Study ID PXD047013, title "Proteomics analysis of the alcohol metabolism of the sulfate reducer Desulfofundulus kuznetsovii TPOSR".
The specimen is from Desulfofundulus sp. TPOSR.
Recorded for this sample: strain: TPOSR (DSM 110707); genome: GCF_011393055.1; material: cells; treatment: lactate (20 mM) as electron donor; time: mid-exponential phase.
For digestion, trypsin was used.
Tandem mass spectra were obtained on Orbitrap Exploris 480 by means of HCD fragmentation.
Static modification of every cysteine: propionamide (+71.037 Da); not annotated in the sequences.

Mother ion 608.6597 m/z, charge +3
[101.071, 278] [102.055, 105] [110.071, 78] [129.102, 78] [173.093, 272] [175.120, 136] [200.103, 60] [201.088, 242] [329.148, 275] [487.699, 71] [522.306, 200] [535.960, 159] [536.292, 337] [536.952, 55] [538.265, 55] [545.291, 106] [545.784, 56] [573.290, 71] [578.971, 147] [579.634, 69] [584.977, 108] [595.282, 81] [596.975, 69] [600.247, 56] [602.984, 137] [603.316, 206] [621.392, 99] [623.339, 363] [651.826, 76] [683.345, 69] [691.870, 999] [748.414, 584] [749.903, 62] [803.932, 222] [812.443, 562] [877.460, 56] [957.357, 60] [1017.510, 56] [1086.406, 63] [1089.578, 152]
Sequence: AEQLHRPQDNIFVTR - almost certain, 99%
Bond coverage: 9 of 14 | Observed mass: 1822.957 Da
Matched peaks:
[101.071, 278][Imm-Q] [102.055, 105][Imm-E] [110.071, 78][Imm-H] [129.102, 78][?] [173.093, 272][a2+] [175.120, 136][y1+] [200.103, 60][?] [201.088, 242][b2+] [329.148, 275][b3+] [487.699, 71][?] [522.306, 200][y4+] [535.960, 159][?] [536.292, 337][?] [536.952, 55][?] [538.265, 55][b9++] [545.291, 106][y9++] [545.784, 56][?] [573.290, 71][?] [578.971, 147][?] [579.634, 69][?] [584.977, 108][y14+++] [595.282, 81][?] [596.975, 69][?] [600.247, 56][?] [602.984, 137][parent-NH3+++] [603.316, 206][parent-NH3+++ M+1] [621.392, 99][?] [623.339, 363][y10++] [651.826, 76][?] [683.345, 69][?] [691.870, 999][y11++] [748.414, 584][y12++] [749.903, 62][?] [803.932, 222][y13-NH3++] [812.443, 562][y13++] [877.460, 56][?] [957.357, 60][?] [1017.510, 56][?] [1086.406, 63][?] [1089.578, 152][y9+]